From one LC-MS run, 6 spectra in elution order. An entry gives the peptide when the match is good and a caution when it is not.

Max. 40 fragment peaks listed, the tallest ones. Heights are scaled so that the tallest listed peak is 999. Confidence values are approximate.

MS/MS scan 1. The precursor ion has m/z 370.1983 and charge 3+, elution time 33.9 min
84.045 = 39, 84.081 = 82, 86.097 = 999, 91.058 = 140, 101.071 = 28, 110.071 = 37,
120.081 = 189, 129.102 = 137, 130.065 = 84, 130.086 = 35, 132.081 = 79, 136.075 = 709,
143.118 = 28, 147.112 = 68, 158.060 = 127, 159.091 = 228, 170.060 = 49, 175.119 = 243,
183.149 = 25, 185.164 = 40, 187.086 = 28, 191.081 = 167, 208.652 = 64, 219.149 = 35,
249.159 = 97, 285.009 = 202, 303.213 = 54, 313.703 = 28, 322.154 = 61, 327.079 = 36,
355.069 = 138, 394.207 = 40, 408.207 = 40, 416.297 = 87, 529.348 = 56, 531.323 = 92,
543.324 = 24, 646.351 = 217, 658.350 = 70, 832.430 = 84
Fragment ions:
mz,ion
175.12,y1 +R
303.21,y2 +K
416.30,y3 +L
208.65,y3(2+)
531.32,y4 +D
646.35,y5 +D
832.43,y6 +W
408.21,y6-17(2+)
249.16,a2
84.08,K-17 immonium
86.10,L/I immonium
136.08,Y immonium
159.09,W immonium
Putative peptide: LYWDDLKR, 99%
Mods: none | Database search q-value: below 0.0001

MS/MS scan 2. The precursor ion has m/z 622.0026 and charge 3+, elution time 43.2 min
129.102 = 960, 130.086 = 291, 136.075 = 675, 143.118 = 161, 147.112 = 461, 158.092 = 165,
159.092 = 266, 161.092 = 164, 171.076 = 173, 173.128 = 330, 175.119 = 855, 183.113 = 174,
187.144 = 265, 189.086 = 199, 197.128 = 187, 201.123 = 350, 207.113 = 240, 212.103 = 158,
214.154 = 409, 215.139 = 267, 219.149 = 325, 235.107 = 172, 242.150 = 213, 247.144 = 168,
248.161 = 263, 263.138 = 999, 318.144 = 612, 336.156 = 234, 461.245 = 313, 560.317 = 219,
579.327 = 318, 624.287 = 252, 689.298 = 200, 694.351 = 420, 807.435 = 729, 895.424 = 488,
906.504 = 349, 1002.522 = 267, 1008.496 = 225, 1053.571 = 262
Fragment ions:
mz,ion
147.11,y1 +K
248.16,y2 +T
129.10,y1-18
130.09,y1-17
624.29,b5-18
Putative peptide: FNDKHITTLQASFLTK, 60%
Further peaks fit a co-eluting peptide: STFVLDEFKR [z=2] - y1 175.12, b2 189.09, b3 336.16, y4 579.33, y5 694.35, y6 807.44, y7 906.50, y8 1053.57

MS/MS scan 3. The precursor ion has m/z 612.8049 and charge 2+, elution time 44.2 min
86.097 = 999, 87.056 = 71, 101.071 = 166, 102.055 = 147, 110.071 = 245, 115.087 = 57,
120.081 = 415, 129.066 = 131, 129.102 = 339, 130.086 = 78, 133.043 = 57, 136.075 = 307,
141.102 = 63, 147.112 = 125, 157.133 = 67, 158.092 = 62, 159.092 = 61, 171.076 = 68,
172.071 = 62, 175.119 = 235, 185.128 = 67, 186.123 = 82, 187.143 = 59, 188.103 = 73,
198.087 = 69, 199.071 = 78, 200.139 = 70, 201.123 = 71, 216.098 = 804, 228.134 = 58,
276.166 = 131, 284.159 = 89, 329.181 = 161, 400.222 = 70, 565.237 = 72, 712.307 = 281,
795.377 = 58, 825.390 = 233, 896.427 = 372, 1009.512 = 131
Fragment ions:
mz,ion
175.12,y1 +R
276.17,y2 +T
565.24,y4 +C[+57.0215]E
712.31,y5 +F
825.39,y6 +I
896.43,y7 +A
1009.51,y8 +I
216.10,b2 +TN
329.18,b3 +I
400.22,b4 +A
158.09,y1-17
198.09,b2-18
199.07,b2-17
188.10,a2
157.13,internal-IA-28
185.13,internal-IA
200.14,internal-NI-28
228.13,internal-NI
86.10,L/I immonium
87.06,N immonium
102.06,E immonium
120.08,F immonium
133.04,C(cam) immonium
Putative peptide: TNIAIFC[+57.0215]ETR, 95%
Mods: carbamidomethylation on C7 | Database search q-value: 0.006

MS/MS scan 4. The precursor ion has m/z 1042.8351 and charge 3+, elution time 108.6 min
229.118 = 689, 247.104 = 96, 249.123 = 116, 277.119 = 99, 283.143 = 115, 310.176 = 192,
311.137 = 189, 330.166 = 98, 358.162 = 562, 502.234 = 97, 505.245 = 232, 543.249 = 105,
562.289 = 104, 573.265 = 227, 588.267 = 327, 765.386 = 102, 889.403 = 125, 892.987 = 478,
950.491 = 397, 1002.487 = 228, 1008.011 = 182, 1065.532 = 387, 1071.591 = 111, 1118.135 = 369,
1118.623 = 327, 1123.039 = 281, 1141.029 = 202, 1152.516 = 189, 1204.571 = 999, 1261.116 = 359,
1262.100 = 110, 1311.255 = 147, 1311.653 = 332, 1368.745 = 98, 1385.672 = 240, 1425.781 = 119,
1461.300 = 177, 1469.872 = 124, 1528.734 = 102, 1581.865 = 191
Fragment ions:
mz,ion
892.99,y15(2+)
950.49,y16(2+) +D
1008.01,y17(2+) +D
1065.53,y18(2+) +D
1123.04,y19(2+) +D
1204.57,y20(2+) +Y
1261.12,y21(2+) +I
1311.65,y22(2+) +T
229.12,b2 +DL
358.16,b3 +E
588.27,b5-18
330.17,a3
249.12,internal-FT
277.12,internal-EF
Putative peptide: DLEFTIYDDDDVSPFLEGLEERPQRK, 90%
Mods: none | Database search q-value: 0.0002

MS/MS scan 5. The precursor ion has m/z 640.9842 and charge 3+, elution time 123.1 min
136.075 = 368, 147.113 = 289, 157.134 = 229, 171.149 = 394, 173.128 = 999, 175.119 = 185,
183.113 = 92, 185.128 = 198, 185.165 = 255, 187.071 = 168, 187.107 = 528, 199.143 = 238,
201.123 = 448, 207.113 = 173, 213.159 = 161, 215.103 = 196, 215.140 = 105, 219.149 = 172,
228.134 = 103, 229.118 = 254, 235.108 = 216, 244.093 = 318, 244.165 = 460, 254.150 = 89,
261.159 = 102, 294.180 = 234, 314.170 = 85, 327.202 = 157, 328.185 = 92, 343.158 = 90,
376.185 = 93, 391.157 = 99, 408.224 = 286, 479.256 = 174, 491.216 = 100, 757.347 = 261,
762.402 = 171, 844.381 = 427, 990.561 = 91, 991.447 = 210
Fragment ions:
mz,ion
147.11,y1 +K
294.18,y2 +F
408.22,y3 +N
479.26,y4 +A
757.35,y6 +DY
844.38,y7 +S
991.45,y8 +F
199.14,b2 +VV
327.20,b3 +Q
171.15,a2
343.16,internal-VQD
376.19,internal-DFI
391.16,internal-QDF
491.22,internal-DFID
136.08,Y immonium
Putative peptide: VVQDFIDIFSDYANFK, 99%
Mods: none | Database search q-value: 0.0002

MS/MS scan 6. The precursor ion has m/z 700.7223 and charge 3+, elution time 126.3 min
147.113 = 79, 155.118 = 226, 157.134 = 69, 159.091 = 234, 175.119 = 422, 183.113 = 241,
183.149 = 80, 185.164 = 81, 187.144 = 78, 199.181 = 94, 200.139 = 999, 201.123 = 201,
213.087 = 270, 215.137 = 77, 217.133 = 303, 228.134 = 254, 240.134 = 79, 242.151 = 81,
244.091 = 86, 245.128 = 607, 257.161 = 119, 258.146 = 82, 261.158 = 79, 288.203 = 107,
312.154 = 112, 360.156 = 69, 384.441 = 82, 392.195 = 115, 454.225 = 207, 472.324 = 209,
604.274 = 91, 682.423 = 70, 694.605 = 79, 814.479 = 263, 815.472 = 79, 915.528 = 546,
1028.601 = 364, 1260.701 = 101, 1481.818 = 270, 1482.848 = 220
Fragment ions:
mz,ion
175.12,y1 +R
288.20,y2 +L
472.32,y4 +AL
814.48,y7 +DQV
915.53,y8 +T
1028.60,y9 +I
228.13,b2 +NI
682.42,y6-17
200.14,a2
187.14,internal-IT-28
213.09,internal-PD
215.14,internal-IT
217.13,internal-PF-28
242.15,internal-LQ
244.09,internal-DQ
245.13,internal-PF
360.16,internal-FPD
392.20,internal-PFF
604.27,internal-PFFPD
Putative peptide: NIPFFPDLQITDQVALLR, 90%
Mods: none | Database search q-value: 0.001

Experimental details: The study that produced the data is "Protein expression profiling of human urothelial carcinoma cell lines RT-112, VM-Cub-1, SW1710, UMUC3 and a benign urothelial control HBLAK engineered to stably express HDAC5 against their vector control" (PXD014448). The sample was prepared from Homo sapiens. Recorded for this sample: strain: SW1710; material: cultured cells; genotype: HDAC5 overexpression (lentiviral); health: urothelial carcinoma; medium: DMEM GlutaMAX with 10% fetal calf serum. The digest was prepared with trypsin. Tandem mass spectra were obtained on Q Exactive by means of HCD fragmentation.